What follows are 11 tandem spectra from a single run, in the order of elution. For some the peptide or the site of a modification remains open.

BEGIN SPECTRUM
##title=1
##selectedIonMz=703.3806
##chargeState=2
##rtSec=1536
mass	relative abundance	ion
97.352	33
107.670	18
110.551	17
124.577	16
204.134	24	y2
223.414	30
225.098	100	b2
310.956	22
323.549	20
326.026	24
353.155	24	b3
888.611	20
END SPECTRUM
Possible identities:
#1 SHQLAHKATVEGK - 90%
Modified residues: none
Cleavages seen: 3 of 12
Species: Pseudomonas putida

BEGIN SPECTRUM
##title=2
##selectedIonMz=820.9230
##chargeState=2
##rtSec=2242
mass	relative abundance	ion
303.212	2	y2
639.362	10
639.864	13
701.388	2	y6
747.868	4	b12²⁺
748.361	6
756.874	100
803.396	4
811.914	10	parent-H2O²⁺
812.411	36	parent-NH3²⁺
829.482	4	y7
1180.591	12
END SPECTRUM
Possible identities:
#1 SREFYEKPTAERK - 90%
Modified residues: none
Cleavages seen: 4 of 12
Species: Pseudomonas putida

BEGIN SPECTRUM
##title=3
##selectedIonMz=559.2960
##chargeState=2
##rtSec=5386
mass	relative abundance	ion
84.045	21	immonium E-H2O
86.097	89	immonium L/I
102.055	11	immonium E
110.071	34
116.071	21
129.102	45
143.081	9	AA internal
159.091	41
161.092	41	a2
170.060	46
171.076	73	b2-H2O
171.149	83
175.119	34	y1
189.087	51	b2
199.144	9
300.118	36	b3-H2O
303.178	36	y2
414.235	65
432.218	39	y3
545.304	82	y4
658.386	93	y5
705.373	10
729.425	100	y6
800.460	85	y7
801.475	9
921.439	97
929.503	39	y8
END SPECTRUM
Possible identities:
#1 STEAALLEQR - 99%
Modified residues: none
Cleavages seen: 8 of 9
Species: Pseudomonas putida

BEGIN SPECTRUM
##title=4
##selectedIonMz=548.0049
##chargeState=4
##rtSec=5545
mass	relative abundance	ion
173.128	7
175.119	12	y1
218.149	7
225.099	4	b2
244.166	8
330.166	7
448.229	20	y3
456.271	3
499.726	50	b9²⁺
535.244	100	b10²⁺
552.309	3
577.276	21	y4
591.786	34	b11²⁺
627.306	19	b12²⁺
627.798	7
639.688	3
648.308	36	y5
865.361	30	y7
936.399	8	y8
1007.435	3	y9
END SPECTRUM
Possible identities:
#1 HSPAHQDPQALAAGC[Carbamidomethyl]AEWSR - 99%
Modified residues: carbamidomethylation on C15
Cleavages seen: 10 of 19
Species: Pseudomonas putida

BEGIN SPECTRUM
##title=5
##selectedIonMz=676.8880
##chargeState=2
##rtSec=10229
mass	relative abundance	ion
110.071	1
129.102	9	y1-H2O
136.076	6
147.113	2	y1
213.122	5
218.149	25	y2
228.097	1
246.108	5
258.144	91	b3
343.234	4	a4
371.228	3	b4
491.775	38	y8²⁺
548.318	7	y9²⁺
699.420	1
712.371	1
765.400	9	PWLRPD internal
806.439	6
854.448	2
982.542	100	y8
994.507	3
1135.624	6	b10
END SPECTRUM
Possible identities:
#1 SGLLPWLRPDAK - 90%
Modified residues: none
Cleavages seen: 4 of 11
Species: Pseudomonas putida

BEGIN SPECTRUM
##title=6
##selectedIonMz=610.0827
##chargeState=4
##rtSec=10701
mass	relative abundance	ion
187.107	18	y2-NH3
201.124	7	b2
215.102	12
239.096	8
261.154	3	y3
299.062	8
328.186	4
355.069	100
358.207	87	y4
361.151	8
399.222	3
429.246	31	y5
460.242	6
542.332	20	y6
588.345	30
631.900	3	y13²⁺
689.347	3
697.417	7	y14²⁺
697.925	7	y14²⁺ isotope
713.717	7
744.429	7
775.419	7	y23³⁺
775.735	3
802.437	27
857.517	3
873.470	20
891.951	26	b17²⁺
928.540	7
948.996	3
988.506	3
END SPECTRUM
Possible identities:
#1 ISVKEAEDGDMLRPGLALLAPGGK - 90%
Modified residues: none
Cleavages seen: 9 of 23
Species: Pseudomonas putida

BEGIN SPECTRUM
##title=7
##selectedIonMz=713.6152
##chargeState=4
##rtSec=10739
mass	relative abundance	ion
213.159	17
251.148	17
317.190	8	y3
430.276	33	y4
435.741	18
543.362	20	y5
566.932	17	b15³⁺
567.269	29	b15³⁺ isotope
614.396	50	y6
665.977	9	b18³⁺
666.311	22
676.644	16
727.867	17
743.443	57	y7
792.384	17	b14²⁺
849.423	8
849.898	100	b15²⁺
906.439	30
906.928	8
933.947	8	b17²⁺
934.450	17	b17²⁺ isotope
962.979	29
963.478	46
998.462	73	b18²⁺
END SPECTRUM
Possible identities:
#1 QAGQREDRYTHALGDPAEIEAILAAR - 90%
Modified residues: none
Cleavages seen: 9 of 25
Species: Pseudomonas putida

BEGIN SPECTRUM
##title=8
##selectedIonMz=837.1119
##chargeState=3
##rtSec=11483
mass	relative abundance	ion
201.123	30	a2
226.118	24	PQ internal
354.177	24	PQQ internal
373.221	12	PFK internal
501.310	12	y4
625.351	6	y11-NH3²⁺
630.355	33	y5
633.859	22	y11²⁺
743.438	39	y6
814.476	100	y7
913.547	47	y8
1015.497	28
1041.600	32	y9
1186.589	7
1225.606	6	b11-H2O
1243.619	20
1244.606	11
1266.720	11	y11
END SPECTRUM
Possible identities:
#1 EVPFKWVNAGDPQQVAIEVNIR - 90%
Modified residues: none
Cleavages seen: 7 of 21
Species: Pseudomonas putida

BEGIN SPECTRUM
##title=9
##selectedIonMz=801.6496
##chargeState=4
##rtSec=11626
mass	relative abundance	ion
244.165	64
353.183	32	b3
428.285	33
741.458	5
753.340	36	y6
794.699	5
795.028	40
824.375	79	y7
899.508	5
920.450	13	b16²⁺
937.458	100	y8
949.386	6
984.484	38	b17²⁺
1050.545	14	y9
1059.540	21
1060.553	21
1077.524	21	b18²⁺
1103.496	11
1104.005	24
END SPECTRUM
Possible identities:
#1 [Gln->pyro-Glu]-QQIITADHDQHKEQIAQWLLANETFDK - 90%
Modified residues: cyclisation to pyroglutamate on the N-terminus
Cleavages seen: 7 of 26
Species: Pseudomonas putida

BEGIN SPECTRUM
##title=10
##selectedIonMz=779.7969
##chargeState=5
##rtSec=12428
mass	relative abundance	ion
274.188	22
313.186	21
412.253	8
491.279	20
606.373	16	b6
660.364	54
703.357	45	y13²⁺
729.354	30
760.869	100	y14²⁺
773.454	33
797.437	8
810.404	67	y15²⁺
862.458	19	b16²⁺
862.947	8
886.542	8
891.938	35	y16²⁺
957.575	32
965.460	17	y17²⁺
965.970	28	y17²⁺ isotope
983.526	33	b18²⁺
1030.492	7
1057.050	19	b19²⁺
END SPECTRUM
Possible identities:
#1 LKGHGIPVYELNSVSELEFYVDGADESDAHLHLIK - 60%

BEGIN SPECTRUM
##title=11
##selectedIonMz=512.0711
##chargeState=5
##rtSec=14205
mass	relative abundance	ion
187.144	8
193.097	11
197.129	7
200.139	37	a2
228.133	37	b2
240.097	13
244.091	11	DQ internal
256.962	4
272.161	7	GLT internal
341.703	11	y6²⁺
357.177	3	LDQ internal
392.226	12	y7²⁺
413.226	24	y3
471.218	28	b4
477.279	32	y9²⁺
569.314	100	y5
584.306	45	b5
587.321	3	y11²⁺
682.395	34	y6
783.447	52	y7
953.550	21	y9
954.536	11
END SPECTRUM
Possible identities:
#1 NLDQLIQQINDSGYGLTLGVHTR picked at isotope +1 - 45%
#2 NLDQLIEQINNSGYGLTLGVHTR picked at isotope +1 - 45%
The fragments do not clearly separate these candidates.

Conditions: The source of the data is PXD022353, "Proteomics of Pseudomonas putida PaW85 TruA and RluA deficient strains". The biological source of the sample is Pseudomonas putida KT2440. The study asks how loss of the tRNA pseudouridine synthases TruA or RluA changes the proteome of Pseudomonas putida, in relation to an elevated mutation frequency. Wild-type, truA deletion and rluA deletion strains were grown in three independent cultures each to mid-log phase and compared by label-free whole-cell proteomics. Sample details: strain: PaW85 (KT2440 isogenic); material: whole cells; genotype: rluA deletion; medium: M9 glucose + casamino acids; time: mid-log phase. For digestion, trypsin was used. The mass spectrometer was LTQ Orbitrap XL.